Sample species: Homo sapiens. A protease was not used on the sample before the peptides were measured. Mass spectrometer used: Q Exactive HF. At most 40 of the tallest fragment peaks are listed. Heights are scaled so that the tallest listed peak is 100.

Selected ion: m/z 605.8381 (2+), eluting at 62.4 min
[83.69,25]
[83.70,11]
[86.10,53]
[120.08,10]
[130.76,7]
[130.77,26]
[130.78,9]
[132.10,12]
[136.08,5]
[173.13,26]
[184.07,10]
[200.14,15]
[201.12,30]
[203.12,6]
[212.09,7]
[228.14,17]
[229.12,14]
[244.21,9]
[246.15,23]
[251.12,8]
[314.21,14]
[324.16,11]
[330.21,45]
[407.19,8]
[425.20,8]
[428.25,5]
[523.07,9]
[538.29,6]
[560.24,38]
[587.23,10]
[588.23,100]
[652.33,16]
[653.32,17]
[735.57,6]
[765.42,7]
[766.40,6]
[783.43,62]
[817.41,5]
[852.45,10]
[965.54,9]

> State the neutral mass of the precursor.
Subtract 1.00728 from the m/z and multiply the result by 2: 1209.662 Da.

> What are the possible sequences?
1) SLLNPPETLNL, confident, 99%

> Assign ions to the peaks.
- imm. L/I, 86.10
- y1, 132.10
- a2, 173.13
- b2, 201.12
- y2-H2O, 228.14
- y2-NH3, 229.12
- y2, 246.15
- b3, 314.21
- int. PPE, 324.16
- int. PPET, 425.20
- b4, 428.25
- int. PPETL, 538.29
- int. PPETLN, 652.33
- y7-H2O, 765.42
- y7-NH3, 766.40
- y7, 783.43
- b8, 852.45
- b9, 965.54

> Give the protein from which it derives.
Cyclin-A2 (CCNA2, P20248), residues 422 to 432.

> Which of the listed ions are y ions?
y1, y2 and y7.

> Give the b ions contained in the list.
b2, b3, b4, b8 and b9.

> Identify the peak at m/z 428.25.
What appears at m/z 428.25 is b4, namely the first 4 residues (SLLN), charge 1+.